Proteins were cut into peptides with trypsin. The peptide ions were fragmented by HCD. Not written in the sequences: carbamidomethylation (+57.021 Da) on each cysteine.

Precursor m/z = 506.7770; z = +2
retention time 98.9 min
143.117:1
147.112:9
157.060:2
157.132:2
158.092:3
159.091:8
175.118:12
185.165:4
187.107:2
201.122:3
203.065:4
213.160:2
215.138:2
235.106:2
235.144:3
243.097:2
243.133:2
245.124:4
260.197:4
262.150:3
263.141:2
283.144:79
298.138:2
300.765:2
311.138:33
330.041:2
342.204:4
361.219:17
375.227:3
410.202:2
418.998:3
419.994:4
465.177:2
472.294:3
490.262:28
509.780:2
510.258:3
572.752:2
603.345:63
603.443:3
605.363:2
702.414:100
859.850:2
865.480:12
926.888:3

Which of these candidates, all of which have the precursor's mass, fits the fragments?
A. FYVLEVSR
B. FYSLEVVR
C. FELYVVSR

A, peptide FYVLEVSR. Counting the matched b and y ions gives 8 for A, 4 for B and 4 for C.

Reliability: 99%
Ions assigned:
175.118: y1 +R
262.150: y2 +S
361.219: y3 +V
490.262: y4 +E
603.345: y5 +L
702.414: y6 +V
865.480: y7 +Y
311.138: b2 +FY
158.092: y1-NH3
245.124: y2-NH3
283.144: a2
185.165: int VL-CO
187.107: int VS
213.160: int VL
215.138: int LE-CO
235.144: int YV-CO
243.133: int LE
263.141: int YV
342.204: int VLE